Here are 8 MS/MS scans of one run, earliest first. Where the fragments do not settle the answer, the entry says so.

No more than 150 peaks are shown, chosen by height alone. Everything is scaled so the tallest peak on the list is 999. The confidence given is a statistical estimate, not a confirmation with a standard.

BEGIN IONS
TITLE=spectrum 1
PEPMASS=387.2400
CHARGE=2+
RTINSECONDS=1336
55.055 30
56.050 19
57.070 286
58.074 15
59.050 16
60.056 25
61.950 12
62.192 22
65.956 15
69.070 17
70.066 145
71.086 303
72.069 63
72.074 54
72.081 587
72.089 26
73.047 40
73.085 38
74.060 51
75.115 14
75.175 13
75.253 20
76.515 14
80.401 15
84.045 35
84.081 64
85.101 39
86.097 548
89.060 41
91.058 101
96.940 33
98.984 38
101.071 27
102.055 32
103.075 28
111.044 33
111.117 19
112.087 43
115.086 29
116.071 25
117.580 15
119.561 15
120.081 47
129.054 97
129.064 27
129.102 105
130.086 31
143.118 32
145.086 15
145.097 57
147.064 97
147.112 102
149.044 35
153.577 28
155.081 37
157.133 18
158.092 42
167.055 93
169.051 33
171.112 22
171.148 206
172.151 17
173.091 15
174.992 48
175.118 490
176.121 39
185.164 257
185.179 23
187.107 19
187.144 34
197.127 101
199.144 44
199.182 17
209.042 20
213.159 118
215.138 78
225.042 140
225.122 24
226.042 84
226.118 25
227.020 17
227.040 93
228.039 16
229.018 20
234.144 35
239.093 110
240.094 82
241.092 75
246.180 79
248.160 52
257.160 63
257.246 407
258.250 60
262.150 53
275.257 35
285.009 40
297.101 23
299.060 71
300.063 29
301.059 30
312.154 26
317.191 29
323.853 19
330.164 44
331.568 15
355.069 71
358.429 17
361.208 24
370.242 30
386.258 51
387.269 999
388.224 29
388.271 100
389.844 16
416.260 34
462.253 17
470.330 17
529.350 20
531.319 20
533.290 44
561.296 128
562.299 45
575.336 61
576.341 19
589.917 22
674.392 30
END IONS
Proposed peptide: VVLTDVK, firm, 98%
Modifications: none; Theoretical neutral mass: 772.4695 Da; Backbone bonds with an ion: 5 of 6; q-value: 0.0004; Protein: BFN domain-containing protein (NITMOv2_1763, A0A0K2GB60); Stretches of unproven order: none
Explained peaks: 72.08 is immonium V, 86.10 is immonium L/I, 171.15 is a2, 129.10 is y1-H2O, 147.11 is y1, 246.18 is y2, 84.08 is immonium K-NH3, 575.34 is y5, 74.06 is immonium T, 199.14 is b2, 330.16 is int LTD, 73.09 is immonium V iso1, 130.09 is y1-NH3, 312.15 is int LTD-H2O, 361.21 is y3, 576.34 is y5 iso1, 462.25 is y4, 172.15 is a2 iso1

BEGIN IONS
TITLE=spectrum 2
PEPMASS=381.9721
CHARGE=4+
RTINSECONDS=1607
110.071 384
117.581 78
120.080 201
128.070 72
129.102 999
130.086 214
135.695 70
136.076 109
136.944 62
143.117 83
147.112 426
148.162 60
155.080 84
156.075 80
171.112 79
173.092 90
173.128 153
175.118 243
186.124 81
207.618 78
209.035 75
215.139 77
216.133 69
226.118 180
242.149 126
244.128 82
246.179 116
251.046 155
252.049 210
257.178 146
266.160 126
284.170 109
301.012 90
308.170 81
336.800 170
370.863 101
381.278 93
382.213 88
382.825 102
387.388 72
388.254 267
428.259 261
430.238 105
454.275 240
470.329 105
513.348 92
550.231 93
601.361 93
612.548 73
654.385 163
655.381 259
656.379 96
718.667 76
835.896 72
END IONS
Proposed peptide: SKAEIDKVSLGLHK, good, 90%
Modifications: none; Theoretical neutral mass: 1523.8671 Da; Backbone bonds with an ion: 5 of 13; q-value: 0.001; Protein: Elongation factor G (fusA, A0A0K2GC98); Stretches of unproven order: S1-K2, A3-V8, S9-L10, G11-L12
Explained peaks: 129.10 is y1-H2O, 147.11 is y1, 110.07 is immonium H, 655.38 is y12++, 454.28 is y4, 130.09 is y1-NH3, 654.39 is y6, 266.16 is y2-H2O, 284.17 is y2, 308.17 is int GLH, 216.13 is b2

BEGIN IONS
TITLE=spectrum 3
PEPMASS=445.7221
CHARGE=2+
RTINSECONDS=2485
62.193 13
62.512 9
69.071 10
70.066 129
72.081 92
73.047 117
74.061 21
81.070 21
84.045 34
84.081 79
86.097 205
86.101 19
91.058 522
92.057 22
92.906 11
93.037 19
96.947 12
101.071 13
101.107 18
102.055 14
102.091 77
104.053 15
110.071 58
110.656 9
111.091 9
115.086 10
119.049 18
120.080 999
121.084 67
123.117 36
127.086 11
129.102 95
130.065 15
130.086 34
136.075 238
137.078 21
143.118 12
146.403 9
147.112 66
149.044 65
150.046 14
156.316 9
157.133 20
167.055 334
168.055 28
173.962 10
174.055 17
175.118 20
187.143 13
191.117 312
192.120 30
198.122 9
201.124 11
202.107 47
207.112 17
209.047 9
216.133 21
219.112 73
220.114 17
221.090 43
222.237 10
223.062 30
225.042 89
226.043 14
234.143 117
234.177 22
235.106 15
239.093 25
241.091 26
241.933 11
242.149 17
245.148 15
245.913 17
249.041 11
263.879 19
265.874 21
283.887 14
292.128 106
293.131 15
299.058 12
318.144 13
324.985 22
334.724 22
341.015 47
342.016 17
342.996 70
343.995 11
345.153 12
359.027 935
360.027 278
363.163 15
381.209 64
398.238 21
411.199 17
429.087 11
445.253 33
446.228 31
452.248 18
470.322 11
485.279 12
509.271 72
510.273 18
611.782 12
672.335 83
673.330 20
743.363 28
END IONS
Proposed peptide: FAYGAFSK, firm, 99%
Modifications: none; Theoretical neutral mass: 889.4334 Da; Backbone bonds with an ion: 7 of 7; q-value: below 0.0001; Protein: Antitoxin SocA-like Panacea domain-containing protein (NITMOv2_0917, A0A0K2G8Q2); Stretches of unproven order: none
Explained peaks: 120.08 is immonium F, 191.12 is a2, 136.08 is immonium Y, 234.14 is y2, 292.13 is int AYG, 129.10 is y1-H2O, 672.34 is y6, 84.08 is immonium K-NH3, 219.11 is b2, 509.27 is y5, 121.08 is immonium F iso1, 147.11 is y1, 381.21 is y3, 130.09 is y1-NH3, 192.12 is a2 iso1, 743.36 is y7, 137.08 is immonium Y iso1, 216.13 is y2-H2O, 510.27 is y5 iso1, 101.11 is immonium K, 452.25 is y4, 220.11 is b2 iso1, 293.13 is int AYG iso1, 363.16 is int AYGA

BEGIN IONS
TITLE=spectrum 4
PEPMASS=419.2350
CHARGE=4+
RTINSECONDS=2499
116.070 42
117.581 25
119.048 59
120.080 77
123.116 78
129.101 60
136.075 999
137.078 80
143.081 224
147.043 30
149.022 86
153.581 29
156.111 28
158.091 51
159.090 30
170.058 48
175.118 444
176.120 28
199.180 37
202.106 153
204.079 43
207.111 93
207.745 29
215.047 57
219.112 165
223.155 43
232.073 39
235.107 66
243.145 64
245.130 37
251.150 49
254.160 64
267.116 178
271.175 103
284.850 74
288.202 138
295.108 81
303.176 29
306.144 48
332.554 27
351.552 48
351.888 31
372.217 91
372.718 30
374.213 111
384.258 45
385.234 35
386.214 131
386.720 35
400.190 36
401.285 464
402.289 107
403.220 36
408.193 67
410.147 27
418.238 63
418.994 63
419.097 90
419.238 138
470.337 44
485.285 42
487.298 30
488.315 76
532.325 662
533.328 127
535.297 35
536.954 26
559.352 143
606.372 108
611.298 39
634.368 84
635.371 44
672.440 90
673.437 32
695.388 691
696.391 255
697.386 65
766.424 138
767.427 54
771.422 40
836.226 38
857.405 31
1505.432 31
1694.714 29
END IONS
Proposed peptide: AC(+57.02)PRPPSVHIATVLR, good, 90%
Modifications: carbamidomethylation on C2; Theoretical neutral mass: 1672.9195 Da; Backbone bonds with an ion: 6 of 14; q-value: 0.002; Protein: RCK C-terminal domain-containing protein (NITMOv2_2059, A0A0K2GBZ5); Stretches of unproven order: A1-C2, P3-H9, T12-V13
Explained peaks: 175.12 is y1, 559.35 is y5, 288.20 is y2, 271.18 is y2-NH3, 672.44 is y6, 488.32 is y4, 158.09 is y1-NH3, 204.08 is a2, 232.07 is b2, 673.44 is y6 iso1, 176.12 is y1 iso1
Probable co-eluting peptide: AAYMLIR (2+), giving 143.08 is b2, 306.14 is b3, 401.29 is y3, 532.33 is y4, 695.39 is y5, 766.42 is y6

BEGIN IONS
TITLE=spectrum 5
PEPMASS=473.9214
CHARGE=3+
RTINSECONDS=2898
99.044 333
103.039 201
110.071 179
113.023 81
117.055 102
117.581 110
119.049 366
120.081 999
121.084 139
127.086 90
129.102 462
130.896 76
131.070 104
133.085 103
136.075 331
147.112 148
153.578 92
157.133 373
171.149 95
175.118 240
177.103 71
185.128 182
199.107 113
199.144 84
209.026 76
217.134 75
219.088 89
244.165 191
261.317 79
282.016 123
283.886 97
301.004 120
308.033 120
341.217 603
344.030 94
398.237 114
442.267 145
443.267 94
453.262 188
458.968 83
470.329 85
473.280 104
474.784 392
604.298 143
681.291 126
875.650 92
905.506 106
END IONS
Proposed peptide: KMEEYLAITPPK, good, 90%
Modifications: none; Theoretical neutral mass: 1418.7479 Da; Backbone bonds with an ion: 5 of 11; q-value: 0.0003; Protein: Metal-dependent carboxypeptidase (NITMOv2_0918, A0A0K2G9S9); Stretches of unproven order: K1-Y5, L6-I8
Explained peaks: 341.22 is y3, 129.10 is y1-H2O, 136.08 is immonium Y, 244.17 is y2, 147.11 is y1, 442.27 is y4, 681.29 is b5

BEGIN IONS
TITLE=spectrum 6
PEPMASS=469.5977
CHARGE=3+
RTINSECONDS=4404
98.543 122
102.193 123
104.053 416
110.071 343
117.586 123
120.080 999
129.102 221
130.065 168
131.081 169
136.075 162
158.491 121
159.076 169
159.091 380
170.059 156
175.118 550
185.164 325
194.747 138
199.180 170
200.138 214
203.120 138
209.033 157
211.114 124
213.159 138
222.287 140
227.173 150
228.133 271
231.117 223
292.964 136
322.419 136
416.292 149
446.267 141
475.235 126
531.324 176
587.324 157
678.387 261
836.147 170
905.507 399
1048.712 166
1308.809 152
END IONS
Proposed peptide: TGMVINLFDLKR, firm, 99%
Modifications: none; Theoretical neutral mass: 1405.7752 Da; Backbone bonds with an ion: 6 of 11; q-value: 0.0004; Protein: 6-carboxy-5,6,7,8-tetrahydropterin synthase (NITMOv2_4338, A0A0K2GIL9); Stretches of unproven order: T1-G2, M3-I5, N6-L7, L10-K11
Explained peaks: 120.08 is immonium F, 175.12 is y1, 104.05 is immonium M, 905.51 is y7, 185.16 is int VI-CO, 228.13 is int IN, 678.39 is y5, 231.12 is int MV, 200.14 is y3-NH3++, 531.32 is y4, 131.08 is a2, 159.08 is b2, 416.29 is y3, 213.16 is int VI, 203.12 is int MV-CO

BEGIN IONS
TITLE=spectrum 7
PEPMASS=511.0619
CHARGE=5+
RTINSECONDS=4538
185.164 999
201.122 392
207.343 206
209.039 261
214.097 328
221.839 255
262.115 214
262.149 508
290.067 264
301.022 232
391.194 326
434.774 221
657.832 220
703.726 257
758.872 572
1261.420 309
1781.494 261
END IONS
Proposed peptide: VIMDLVLNHTSDRHPWFVESR, tentative, 60%; else none of these, tentative, 40%
Explained peaks: 185.16 is a2, 758.87 is y12++, 262.15 is y2, 391.19 is y3

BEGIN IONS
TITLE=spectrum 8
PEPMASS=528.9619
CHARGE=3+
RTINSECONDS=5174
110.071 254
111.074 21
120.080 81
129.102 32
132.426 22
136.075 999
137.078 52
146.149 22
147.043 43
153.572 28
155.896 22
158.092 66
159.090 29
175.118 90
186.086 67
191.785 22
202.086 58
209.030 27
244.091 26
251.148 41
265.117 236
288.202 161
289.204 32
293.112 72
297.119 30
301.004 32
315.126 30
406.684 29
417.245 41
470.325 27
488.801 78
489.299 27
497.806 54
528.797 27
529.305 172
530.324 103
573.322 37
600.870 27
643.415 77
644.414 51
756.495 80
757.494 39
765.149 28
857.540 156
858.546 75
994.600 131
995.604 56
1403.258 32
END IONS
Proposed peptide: YENALHTLLLELR, firm, 99%
Modifications: none; Theoretical neutral mass: 1583.8671 Da; Backbone bonds with an ion: 8 of 12; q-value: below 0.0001; Protein: Putative polysaccharide biosynthesis protein EpsC (epsC, A0A0K2GFY8); Stretches of unproven order: Y1-E2, N3-L5
Explained peaks: 136.08 is immonium Y, 110.07 is immonium H, 265.12 is a2, 288.20 is y2, 857.54 is y7, 994.60 is y8, 175.12 is y1, 756.50 is y6, 488.80 is y8-H2O++, 643.42 is y5, 858.55 is y7 iso1, 293.11 is b2, 186.09 is int NA, 158.09 is y1-NH3, 995.60 is y8 iso1, 497.81 is y8++, 137.08 is immonium Y iso1, 644.41 is y5 iso1, 251.15 is int LH, 417.25 is y3, 757.49 is y6 iso1, 289.20 is y2 iso1, 315.13 is int ENA, 297.12 is int ENA-H2O, 406.68 is b7-NH3++, 489.30 is y8-H2O++ iso1, 244.09 is int EN, 111.07 is immonium H iso1

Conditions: The sample under study is from Nitrospira moscoviensis. Sample conditions: run type: fraction series; strain: M-1; genome: NZ_CP011801.1; material: cells; medium: NOB mineral salts medium with nitrite; setting: membrane bioreactor, steady state; extract: soluble protein fraction, high pH reversed-phase fractionated; fraction: high pH fraction 8. Enzyme used for proteolysis: trypsin. The peptides were measured on Q Exactive.